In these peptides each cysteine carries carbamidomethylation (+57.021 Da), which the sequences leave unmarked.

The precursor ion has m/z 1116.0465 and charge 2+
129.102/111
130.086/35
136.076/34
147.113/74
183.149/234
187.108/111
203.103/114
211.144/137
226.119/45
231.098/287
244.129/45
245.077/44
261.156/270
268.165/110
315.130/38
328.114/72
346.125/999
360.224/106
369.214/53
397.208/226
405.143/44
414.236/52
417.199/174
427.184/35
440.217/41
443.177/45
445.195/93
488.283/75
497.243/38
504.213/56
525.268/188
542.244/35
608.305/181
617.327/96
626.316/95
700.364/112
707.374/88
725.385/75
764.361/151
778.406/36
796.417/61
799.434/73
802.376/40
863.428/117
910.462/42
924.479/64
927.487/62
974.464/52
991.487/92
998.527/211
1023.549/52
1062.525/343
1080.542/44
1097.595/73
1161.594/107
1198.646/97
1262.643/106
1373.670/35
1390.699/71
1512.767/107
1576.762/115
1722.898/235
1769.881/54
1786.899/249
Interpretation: TEDVPLGEQTVAQVM(ox)EQVNK, 99%
Precursor neutral mass: 2230.078 Da
What each peak is: 129.10 y1-H2O; 130.09 y1-NH3; 147.11 y1; 183.15 internal PL-CO; 203.10 a2; 211.14 internal PL; 231.10 b2; 244.13 y2-NH3; 245.08 internal ED; 261.16 y2; 268.17 internal PLG; 315.13 internal GEQ; 328.11 b3-H2O; 346.13 b3; 360.22 y3; 397.21 internal PLGE; 405.14 internal M(ox)EQ; 417.20 a4; 427.18 b4-H2O; 445.20 b4; 488.28 y4; 504.21 internal QVM(ox)E; 525.27 internal PLGEQ; 542.24 b5; 617.33 y5; 626.32 internal PLGEQT; 700.36 y6-CH4SO; 764.36 y6; 799.43 y7-CH4SO; 863.43 y7; 927.49 y8-CH4SO; 974.46 y8-NH3; 991.49 y8; 998.53 y9-CH4SO; 1062.53 y9; 1097.60 y10-CH4SO; 1161.59 y10; 1198.65 y11-CH4SO; 1262.64 y11; 1373.67 y12-NH3; 1390.70 y12; 1512.77 y14-CH4SO; 1576.76 y14; 1722.90 y16-CH4SO; 1769.88 y16-NH3; 1786.90 y16

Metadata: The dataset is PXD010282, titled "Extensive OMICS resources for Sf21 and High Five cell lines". Organisms in this study: Spodoptera frugiperda and Trichoplusia ni. Sample details: strain: Sf21; material: cells; extract: tryptic peptides, high pH reversed-phase prefractionated; method: MaxQuant Andromeda peak list, HCD FTMS. The peptides come from proteins digested with trypsin. The software merged each recognised isotope cluster into one peak at charge 1.